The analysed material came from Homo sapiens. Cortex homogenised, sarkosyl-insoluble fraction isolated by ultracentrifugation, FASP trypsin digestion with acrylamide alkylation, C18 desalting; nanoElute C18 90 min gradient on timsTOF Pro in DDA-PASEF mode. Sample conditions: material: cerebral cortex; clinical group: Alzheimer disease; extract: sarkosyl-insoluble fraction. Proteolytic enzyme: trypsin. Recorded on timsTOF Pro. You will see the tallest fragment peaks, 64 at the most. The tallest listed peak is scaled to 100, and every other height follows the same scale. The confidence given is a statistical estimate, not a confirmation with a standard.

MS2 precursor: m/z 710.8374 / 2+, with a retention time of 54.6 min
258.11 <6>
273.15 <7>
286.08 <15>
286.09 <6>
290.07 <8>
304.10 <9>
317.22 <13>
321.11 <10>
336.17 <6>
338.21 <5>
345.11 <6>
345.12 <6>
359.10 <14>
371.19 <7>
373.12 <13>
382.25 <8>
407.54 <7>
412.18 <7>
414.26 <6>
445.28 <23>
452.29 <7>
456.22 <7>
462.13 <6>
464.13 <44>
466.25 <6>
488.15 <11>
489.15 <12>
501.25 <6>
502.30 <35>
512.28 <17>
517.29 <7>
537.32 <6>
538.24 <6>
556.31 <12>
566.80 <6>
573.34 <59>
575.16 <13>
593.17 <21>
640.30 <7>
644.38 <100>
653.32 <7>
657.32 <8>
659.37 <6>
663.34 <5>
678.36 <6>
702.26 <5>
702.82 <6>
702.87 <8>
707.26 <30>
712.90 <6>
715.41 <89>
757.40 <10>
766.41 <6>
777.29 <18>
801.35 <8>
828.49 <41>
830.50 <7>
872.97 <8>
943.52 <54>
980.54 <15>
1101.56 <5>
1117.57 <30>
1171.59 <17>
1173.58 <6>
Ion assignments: b2-H2O 286.08, b2 304.10, y3 317.22, y4 445.28, internal C[+71.0371]C[+71.0371]D 464.13, y5 502.30, y6-NH3 556.31, y6 573.34, b4-H2O 575.16, b4 593.17, y7 644.38, y8 715.41, b6 777.29, y9 828.49, y10 943.52, y11 1117.57
Assignment: [+42.0106]-SC[+71.0371]C[+71.0371]DLAAAGQLGK - almost certain, 99%
PTMs: acetylation on the N-terminus, propionamide on C2 and propionamide on C3
Molecular formula: C57H97N17O21S2
Calculated mass: 1419.6486 Da
Precursor mass error: +8.2 ppm
Explained intensity: 60%
Protein match: Neurochondrin (NCDN, Q9UBB6)
Protein positions: 2-14
Order not shown by the fragments: S1-C2, L11-K13